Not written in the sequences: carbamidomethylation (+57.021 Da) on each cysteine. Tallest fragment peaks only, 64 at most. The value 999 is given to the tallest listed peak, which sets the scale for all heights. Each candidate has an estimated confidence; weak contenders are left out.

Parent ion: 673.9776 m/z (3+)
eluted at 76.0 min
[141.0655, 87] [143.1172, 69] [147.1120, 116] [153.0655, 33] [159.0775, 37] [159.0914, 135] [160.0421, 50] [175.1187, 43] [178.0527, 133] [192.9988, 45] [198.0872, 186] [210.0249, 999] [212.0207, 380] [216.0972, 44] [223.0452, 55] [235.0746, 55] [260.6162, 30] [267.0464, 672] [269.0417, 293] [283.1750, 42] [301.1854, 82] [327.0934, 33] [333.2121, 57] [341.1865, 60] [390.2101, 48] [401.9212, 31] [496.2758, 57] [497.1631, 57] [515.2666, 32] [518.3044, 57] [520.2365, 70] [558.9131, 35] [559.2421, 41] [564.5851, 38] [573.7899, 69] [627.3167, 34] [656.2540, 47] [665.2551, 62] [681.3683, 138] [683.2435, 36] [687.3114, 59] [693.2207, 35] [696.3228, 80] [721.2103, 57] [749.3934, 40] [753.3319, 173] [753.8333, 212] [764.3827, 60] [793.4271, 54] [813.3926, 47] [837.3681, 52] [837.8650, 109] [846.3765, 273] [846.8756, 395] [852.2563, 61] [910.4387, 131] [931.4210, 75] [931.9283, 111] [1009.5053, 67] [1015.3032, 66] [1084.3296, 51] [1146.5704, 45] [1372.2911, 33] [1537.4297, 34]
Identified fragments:
y13(2+) iso1: 846.8756
y13(2+): 846.3765
y12(2+) iso1: 753.8333
b3-H2O: 198.0872
y12(2+): 753.3319
y5: 681.3683
Imm-W: 159.0914
y7: 910.4387
y15(2+) iso1: 931.9283
y13-NH3(2+): 837.8650
b2-H2O: 141.0655
y15(2+): 931.4210
y9(2+): 573.7899
y8: 1009.5053
y5(2+): 341.1865
y11-NH3(2+): 687.3114
y4: 518.3044
int(DEDH): 497.1631
y13-H2O(2+): 837.3681
y3: 390.2101
y9: 1146.5704
b3: 216.0972
y1: 175.1187
b2: 159.0775
b5: 515.2666
Hits: {"GTGLWDEDHVNDYKTNR": "near certain"}
Calculated monoisotopic mass: 2018.9082 Da; Matched intensity: 39%; Cleavages seen: 11 of 16; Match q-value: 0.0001; Measured neutral mass: 2018.911 Da; Order not shown by the fragments: G1-T2, D6-D8, N11-D12, T15-N16

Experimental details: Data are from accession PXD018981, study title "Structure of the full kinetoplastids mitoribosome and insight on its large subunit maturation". Species listed for the study: Leishmania tarentolae and Trypanosoma cruzi cruzi. Enzyme: trypsin. The peptides were measured on Q Exactive.